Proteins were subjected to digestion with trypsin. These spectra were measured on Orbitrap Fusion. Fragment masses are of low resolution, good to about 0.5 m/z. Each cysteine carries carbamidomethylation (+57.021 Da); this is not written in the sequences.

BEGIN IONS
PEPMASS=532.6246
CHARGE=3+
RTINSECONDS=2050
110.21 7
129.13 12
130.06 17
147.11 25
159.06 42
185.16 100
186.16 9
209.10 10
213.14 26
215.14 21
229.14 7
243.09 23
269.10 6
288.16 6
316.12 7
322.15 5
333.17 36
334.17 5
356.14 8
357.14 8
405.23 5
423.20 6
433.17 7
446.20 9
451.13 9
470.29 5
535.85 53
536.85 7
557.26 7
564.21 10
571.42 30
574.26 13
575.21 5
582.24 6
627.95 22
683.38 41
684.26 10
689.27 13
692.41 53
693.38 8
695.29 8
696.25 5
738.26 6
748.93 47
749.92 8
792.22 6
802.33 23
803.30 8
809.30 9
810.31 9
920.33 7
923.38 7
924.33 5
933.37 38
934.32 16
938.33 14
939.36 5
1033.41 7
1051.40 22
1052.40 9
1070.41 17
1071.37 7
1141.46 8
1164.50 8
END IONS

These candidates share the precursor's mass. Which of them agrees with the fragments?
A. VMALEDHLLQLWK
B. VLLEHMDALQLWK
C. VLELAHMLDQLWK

C fits best.

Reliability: 99%
Interpreted peaks:
* 185.16 = a2
* 535.85 = y8++
* 692.41 = y11++
* 748.93 = y12++
* 159.06 = imm(W)
* 683.38 = y11-H2O++
* 933.37 = y7
* 333.17 = y2
* 571.42 = y9++
* 213.14 = b2
* 147.11 = y1
* 802.33 = y6
* 627.95 = y10++
* 130.06 = y1-NH3
* 1070.41 = y8
* 934.32 = y7 isotope
* 574.26 = y4
* 689.27 = y5
* 129.13 = y1-H2O
* 446.20 = y3
* 1141.46 = y9
* 803.30 = y6 isotope
* 1071.37 = y8 isotope
* 316.12 = y2-NH3
* 557.26 = y4-NH3
* 575.21 = y4 isotope